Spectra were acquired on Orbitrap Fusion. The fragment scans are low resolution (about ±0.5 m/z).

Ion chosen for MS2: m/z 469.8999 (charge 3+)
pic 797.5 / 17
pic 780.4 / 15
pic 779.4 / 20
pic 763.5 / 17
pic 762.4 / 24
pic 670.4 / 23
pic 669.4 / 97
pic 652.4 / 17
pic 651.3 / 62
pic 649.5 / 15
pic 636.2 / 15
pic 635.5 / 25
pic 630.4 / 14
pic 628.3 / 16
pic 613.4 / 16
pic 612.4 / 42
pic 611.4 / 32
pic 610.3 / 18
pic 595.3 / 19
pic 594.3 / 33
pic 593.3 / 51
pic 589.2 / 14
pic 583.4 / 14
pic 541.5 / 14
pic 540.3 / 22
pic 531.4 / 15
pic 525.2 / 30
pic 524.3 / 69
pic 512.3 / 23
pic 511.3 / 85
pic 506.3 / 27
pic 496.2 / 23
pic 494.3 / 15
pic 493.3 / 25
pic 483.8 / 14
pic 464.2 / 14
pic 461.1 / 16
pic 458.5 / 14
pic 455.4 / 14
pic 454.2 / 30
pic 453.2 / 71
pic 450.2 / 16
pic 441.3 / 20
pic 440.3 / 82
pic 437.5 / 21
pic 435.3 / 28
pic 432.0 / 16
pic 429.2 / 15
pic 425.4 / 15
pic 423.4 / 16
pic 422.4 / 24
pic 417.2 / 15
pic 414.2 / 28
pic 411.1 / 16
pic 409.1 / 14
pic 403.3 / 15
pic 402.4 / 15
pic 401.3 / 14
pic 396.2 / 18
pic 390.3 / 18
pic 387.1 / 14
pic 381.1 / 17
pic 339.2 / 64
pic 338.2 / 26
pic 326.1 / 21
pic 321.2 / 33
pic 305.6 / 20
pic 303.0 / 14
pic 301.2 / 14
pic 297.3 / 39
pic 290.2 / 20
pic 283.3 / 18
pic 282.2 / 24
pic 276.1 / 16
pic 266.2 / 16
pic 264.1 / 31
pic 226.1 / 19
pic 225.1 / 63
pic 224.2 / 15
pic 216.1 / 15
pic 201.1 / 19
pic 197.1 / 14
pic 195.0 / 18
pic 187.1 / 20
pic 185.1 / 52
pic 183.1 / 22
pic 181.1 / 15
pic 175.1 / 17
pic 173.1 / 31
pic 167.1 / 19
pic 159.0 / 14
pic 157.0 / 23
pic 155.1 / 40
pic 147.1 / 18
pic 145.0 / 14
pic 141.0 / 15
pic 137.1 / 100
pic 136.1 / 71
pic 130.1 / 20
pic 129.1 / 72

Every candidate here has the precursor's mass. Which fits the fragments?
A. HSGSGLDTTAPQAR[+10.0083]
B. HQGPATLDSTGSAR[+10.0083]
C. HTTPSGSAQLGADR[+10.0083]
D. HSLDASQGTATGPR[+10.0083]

Pick D, HSLDASQGTATGPR[+10.0083]. Matched b and y ions per candidate: 9 for A, 9 for B, 8 for C and 14 for D.

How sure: confident
Fragment ions:
y1 185.1
a2 197.1
b2 225.1
y2 282.2
b3 338.2
y3 339.2
y4 440.3
y4 isotope 441.3
b4 453.2
y5 511.3
y5 isotope 512.3
b5 524.3
b5 isotope 525.2
b6-H2O 593.3
b6 611.4
y6 612.4
y6 isotope 613.4
y7 669.4
y7 isotope 670.4
y8 797.5